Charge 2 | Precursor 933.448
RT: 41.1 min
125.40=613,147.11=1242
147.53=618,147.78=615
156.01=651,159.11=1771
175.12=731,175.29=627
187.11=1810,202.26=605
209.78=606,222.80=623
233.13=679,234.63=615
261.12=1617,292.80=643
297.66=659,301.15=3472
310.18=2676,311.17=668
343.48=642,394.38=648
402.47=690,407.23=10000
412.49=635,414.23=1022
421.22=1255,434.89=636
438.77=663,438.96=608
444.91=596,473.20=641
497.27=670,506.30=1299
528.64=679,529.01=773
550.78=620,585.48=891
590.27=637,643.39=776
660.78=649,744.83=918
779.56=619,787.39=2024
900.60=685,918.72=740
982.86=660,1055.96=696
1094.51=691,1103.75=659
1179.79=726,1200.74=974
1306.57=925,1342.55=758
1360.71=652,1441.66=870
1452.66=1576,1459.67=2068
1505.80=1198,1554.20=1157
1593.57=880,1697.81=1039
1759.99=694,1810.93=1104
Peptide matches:
1. SVNLTEQN(deam)SNNSAVPYK, doubtful
2. SVNLTEQNSN(deam)NSAVPYK, doubtful
3. SVNLTEQNSNN(deam)SAVPYK, doubtful
Too few site-determining ions to place the modification firmly.
Measured neutral mass: 1864.881 Da
Assigned peaks under the best match: 147.11 -> y1, 159.11 -> a2, 187.11 -> b2, 233.13 -> int PY-CO, 261.12 -> int PY, 301.15 -> b3, 310.18 -> y2, 407.23 -> y3, 414.23 -> b4, 497.27 -> b5-H2O, 506.30 -> y4, 1094.51 -> y10, 1441.66 -> b14-H2O, 1452.66 -> y13, 1459.67 -> b14

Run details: The sample comes from Homo sapiens. Experimental condition: clinical group: histologically normal; time: adult; material: colon; extract: basic reversed-phase peptide fractionation; method: basic reversed-phase fractionation, LTQ Orbitrap Elite; fraction: 23. The digest was prepared with trypsin. Fragmentation technique: HCD.